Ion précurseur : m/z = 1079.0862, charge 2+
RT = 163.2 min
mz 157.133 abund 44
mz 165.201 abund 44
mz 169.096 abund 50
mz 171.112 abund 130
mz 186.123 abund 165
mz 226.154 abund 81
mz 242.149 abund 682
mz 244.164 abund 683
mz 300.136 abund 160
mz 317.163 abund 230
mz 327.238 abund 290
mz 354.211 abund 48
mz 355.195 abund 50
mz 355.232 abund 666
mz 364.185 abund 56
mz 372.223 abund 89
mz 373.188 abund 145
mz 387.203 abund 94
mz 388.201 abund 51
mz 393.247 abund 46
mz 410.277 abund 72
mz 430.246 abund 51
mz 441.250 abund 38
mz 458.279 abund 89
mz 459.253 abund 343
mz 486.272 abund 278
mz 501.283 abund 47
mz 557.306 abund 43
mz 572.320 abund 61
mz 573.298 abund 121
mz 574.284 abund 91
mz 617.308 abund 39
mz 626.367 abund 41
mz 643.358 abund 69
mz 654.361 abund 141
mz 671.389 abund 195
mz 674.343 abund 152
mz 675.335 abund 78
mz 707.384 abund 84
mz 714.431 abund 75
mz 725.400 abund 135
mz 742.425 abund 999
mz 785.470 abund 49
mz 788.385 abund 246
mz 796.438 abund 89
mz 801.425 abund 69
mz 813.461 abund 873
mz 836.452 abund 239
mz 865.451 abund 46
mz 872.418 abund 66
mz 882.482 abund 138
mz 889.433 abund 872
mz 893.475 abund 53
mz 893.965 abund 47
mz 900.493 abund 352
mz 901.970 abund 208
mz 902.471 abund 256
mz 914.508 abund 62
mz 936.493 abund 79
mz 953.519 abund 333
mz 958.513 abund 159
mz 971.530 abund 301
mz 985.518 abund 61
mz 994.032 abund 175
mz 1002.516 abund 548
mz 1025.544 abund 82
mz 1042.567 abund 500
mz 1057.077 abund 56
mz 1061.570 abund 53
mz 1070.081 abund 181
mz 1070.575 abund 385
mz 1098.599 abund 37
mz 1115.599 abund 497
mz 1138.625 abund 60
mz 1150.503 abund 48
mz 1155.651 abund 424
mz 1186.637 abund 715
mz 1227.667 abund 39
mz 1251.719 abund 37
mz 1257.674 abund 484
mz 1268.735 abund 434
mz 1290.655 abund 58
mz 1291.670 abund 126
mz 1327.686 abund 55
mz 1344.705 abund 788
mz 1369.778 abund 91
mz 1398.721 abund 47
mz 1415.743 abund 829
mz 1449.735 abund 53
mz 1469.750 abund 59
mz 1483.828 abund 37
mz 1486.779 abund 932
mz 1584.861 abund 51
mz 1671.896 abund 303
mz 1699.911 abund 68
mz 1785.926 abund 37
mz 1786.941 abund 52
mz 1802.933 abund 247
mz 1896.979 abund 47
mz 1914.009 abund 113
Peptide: AVAIMK[+57.0215]AASAALITNTNSQPK - very likely, 90%
Calculated monoisotopic mass: 2156.1623 Da
Backbone bonds with an ion: 18 of 20
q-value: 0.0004
Stretches of unproven order: A1-V2, P20-K21
Fragment matches:
b2	171.112
y2-18	226.154
b3	242.149
y2	244.164
int(MK[+57.0215])	317.163
a4	327.238
y3-18	354.211
y3-17	355.195
b4	355.232
y3	372.223
int(MK[+57.0215]A)	388.201
int(IMK[+57.0215])	430.246
a5	458.279
y4	459.253
b5	486.272
int(AIMK[+57.0215])	501.283
y5	573.298
b6-17	654.361
b6	671.389
y6	674.343
a7	714.431
b7-17	725.400
b7	742.425
a8	785.470
y7	788.385
b8-17	796.438
b8	813.461
y16^2	836.452
b9-18	882.482
y8	889.433
b18^2	893.475
b9	900.493
y17^2	901.970
y17^2 iso1	902.471
b10-18	953.519
y18^2	958.513
b10	971.530
y19-17^2	985.518
y19^2	994.032
y9	1002.516
b11-17	1025.544
b11	1042.567
precursor-18^2	1070.081
precursor-17^2	1070.575
y10	1115.599
b12-17	1138.625
b12	1155.651
y11	1186.637
y12	1257.674
b13	1268.735
y13-17	1327.686
y13	1344.705
b14	1369.778
y14-17	1398.721
y14	1415.743
y15-17	1469.750
b15	1483.828
y15	1486.779
b16	1584.861
y16	1671.896
y17	1802.933
b19-17	1896.979
b19	1914.009

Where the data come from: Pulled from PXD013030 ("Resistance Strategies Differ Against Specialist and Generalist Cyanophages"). Sample conditions: organism: Synechococcus; treatment: cyanophage infection. The sample was digested using trypsin. The instrument in this experiment was Q Exactive; ions were fragmented by HCD.